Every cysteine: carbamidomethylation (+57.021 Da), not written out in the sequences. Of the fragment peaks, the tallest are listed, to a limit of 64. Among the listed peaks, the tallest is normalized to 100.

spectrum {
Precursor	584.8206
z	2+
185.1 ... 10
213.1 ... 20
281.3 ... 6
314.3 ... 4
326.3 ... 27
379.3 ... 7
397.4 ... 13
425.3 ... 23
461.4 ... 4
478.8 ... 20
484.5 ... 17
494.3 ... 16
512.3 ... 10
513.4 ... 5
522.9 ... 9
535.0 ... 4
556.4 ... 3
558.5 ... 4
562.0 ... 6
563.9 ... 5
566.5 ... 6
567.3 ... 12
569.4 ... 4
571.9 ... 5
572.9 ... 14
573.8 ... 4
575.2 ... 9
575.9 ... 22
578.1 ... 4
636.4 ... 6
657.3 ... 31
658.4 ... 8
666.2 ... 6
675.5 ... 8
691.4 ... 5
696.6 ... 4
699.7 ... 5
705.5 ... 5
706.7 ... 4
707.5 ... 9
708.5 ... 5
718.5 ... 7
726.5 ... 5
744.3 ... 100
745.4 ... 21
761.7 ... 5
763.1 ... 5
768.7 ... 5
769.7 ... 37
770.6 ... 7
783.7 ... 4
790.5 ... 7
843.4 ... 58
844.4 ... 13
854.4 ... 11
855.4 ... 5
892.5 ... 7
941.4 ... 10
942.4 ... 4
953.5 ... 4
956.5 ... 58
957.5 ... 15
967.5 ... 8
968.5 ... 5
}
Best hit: VLLVSYDGFR, near certain
Modifications: none
Elemental formula: C55H85N13O15
Calculated mass: 1167.6288 Da
Precursor mass error: -1.8 ppm
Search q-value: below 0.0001
Precursor neutral mass: 1167.627 Da
What each peak is:
185.1  a2
213.1  b2
326.3  b3
379.3  y3
397.4  a4
425.3  b4
478.8  y8++
494.3  y4
512.3  b5
513.4  b5 isotope
575.9  p-H2O++
657.3  y5
658.4  y5 isotope
675.5  b6
744.3  y6
745.4  y6 isotope
790.5  b7
843.4  y7
844.4  y7 isotope
956.5  y8
957.5  y8 isotope

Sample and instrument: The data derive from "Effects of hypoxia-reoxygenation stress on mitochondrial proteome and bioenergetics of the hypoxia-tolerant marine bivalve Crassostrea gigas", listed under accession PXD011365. The biological material was derived from Magallana gigas. Sample conditions: material: gill mitochondria; extract: phosphoprotein-enriched mitochondrial proteins. The digesting enzyme was trypsin. Fragment m/z values are accurate only to about 0.5.